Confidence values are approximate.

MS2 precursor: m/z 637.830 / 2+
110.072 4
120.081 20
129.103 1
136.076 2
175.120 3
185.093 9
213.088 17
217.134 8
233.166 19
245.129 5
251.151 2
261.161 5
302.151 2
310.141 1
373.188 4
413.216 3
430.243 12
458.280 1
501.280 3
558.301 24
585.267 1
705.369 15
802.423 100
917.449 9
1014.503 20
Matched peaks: 175.12: y1, 430.24: y4, 501.28: y5, 558.30: y6, 705.37: y7, 802.42: y8, 917.45: y9, 1014.50: y10, 261.16: b2, 413.22: y4-NH3, 233.17: a2, 185.09: internal PD-CO, 213.09: internal PD, 217.13: internal PF-CO, 245.13: internal PF, 302.15: internal PFG, 310.14: internal PDP, 373.19: internal PFGA, 585.27: internal PDPFGA, 120.08: imm. F
Likeliest peptide: FLPDPFGAPGTR
Confidence: 99%
Other contenders: none found
Mods: none; Monoisotopic mass: 1273.6455 Da; Cleavages seen: 8 of 11; Protein match: Tyrocidine synthase 3 (tycC3, A0ABY3YY77); Protein positions: 2888-2899; Observed mass: 1273.645 Da

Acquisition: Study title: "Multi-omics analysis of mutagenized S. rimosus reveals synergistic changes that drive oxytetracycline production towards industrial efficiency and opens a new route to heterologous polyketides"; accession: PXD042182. Organism: Streptomyces rimosus subsp. rimosus. Sample details: material: cells. Digestion of the proteins employed trypsin. The data come from Q Exactive HF. Note that fragments of known charge are reported as if singly charged.